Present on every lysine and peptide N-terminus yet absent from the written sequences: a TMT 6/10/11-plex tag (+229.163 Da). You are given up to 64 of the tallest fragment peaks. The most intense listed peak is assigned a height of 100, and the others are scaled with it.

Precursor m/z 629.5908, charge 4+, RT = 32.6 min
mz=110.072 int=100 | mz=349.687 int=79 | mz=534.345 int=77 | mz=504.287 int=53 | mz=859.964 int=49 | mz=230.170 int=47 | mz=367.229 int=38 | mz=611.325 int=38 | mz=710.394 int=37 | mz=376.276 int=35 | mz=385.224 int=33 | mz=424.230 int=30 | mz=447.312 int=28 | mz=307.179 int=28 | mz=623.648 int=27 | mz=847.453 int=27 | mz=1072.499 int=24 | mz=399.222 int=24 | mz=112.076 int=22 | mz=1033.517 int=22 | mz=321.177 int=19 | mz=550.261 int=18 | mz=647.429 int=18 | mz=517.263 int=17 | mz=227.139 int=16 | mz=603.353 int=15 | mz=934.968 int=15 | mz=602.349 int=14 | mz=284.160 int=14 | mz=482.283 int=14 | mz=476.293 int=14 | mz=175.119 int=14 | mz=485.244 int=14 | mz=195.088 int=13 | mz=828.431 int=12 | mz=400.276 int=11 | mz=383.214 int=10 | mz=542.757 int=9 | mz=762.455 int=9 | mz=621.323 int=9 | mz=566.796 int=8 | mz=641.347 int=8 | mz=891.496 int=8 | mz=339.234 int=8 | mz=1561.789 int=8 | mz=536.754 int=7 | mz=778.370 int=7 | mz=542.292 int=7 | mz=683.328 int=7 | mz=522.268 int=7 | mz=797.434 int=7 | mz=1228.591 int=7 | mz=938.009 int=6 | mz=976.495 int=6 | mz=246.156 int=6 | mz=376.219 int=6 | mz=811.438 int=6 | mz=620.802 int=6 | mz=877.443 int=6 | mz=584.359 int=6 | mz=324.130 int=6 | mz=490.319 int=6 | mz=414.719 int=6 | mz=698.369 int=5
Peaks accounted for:
m/z 376.276: y1
m/z 447.312: y2
m/z 534.345: y3
m/z 647.429: y4
m/z 762.455: y5
m/z 891.496: y6
m/z 811.438: y10^2+
m/z 859.964: y11^2+
m/z 938.009: y13^2+
m/z 367.229: b1
m/z 504.287: b2
m/z 641.347: b3
m/z 321.177: b3^2+
m/z 698.369: b4
m/z 349.687: b4^2+
m/z 797.434: b5
m/z 399.222: b5^2+
m/z 542.292: b10^3+
m/z 934.968: b12^2+
m/z 623.648: b12^3+
m/z 339.234: a1
m/z 476.293: a2
m/z 195.088: internal HG
m/z 584.359: internal PKE
m/z 828.431: internal PKEED
m/z 110.072: H immonium
m/z 230.170: whole tag
Best hit: HHHGVPKEEDEDISAK
How sure: 0.99
PTMs: only the fixed ones; Formula: C101[13C]12H178N27[15N]3O34; Intensity explained: 57%; Backbone bonds with an ion: 12 of 15; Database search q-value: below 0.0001; Neutral mass: 2514.334 Da; Residues whose order the peaks leave open: K7-D10

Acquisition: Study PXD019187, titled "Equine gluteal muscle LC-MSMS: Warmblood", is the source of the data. Sampled organism(s): Equus caballus. Sample details: strain: Warmblood; material: gluteus medius muscle; mixed groups: myofibrillar myopathy and control horses in one TMT10 set; extract: RIPA buffer protein extract, tryptic peptides. enzyme=trypsin. For these measurements the instrument was Q Exactive HF.